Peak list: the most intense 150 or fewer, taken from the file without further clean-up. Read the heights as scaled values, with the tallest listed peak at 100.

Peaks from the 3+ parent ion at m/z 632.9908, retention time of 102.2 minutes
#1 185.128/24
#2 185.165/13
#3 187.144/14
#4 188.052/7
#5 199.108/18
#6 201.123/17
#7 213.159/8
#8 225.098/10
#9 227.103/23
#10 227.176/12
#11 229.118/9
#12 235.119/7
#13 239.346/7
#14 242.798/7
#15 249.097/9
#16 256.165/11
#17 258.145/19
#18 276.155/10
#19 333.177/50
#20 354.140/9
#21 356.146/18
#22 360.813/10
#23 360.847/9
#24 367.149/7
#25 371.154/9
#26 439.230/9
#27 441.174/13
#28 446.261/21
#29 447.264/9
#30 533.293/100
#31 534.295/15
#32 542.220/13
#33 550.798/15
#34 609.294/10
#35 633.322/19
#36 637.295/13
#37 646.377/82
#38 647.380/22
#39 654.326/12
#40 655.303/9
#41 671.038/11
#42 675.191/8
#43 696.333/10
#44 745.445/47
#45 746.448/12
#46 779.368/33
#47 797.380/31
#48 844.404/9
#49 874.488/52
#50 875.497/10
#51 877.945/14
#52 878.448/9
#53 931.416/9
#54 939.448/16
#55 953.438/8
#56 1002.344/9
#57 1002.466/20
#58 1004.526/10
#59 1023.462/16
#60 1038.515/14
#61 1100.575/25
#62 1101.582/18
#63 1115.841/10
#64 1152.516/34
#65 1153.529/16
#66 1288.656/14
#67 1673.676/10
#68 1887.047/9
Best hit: AAISEHSTPEEVISLGEK (99%)
Modified residues: none | Molecular formula: C81H133N21O31 | Theoretical neutral mass: 1895.9476 Da | Mass error: +1.5 ppm | Share of listed intensity explained: 72% | Bond coverage: 12 of 17 | Protein match: Amine oxidase domain-containing protein (CT1357, Q8KCQ6) | Protein positions: 340-357 | Organism: Chlorobaculum tepidum | Residues whose order the peaks leave open: S4-H6, P9-E10, E17-K18
Explained peaks: internal AI (185.128), internal VI-CO (185.165), internal TP (199.108), internal IS (201.123), internal VI (213.159), internal HS (225.098), internal PE (227.103), internal EV (229.118), b3 (256.165), y2-H2O (258.145), y2 (276.155), y3 (333.177), internal SEH (354.140), internal PEE (356.146), internal SEHS (441.174), y4 (446.261), y4+i (447.264), y5 (533.293), y5+i (534.295), y10^2 (550.798), b6 (609.294), y6 (646.377), y6+i (647.380), b7 (696.333), y7 (745.445), y7+i (746.448), b8-H2O (779.368), b8 (797.380), y8 (874.488), y8+i (875.497), y16^2 (877.945), y16^2+i (878.448), y10 (1100.575), y10+i (1101.582), b11 (1152.516), b11+i (1153.529), y12 (1288.656)

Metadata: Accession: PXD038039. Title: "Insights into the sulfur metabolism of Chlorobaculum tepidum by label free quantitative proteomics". The specimen is from Chlorobaculum tepidum TLS. Conditions of this sample: material: whole cell lysate; time: 20 hours post incubation. Digestion of the proteins employed trypsin. Note that fragmentation was by HCD.